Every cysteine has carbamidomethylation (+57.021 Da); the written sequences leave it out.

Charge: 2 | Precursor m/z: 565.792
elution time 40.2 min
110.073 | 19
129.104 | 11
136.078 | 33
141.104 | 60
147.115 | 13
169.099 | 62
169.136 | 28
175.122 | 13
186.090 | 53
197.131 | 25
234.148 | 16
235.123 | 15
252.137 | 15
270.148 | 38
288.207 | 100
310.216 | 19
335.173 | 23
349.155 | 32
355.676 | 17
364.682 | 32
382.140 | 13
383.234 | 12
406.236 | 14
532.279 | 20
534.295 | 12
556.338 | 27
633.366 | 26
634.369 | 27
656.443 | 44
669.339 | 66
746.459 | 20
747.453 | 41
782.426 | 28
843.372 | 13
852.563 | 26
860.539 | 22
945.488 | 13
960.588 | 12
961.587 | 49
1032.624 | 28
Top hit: ANYLHEDLR - near certain
Intensity explained: 37%; Bond coverage: 6 of 8
What each peak is: 288.207 y(2)+; 669.339 y(5)+; 186.090 b(2)+; 136.078 Y immonium; 349.155 b(3)+; 782.426 y(6)+; 335.173 y(5)++; 532.279 y(4)+; 110.073 H immonium; 843.372 b(7)+; 945.488 y(7)+; 382.140 HED internal; 175.122 y(1)+

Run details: The sample: material: bacterial cells; medium: meat simulation medium; time: exponential growth phase. Proteolysis: trypsin. Tandem mass spectra were obtained on Q Exactive HF-X by means of HCD fragmentation.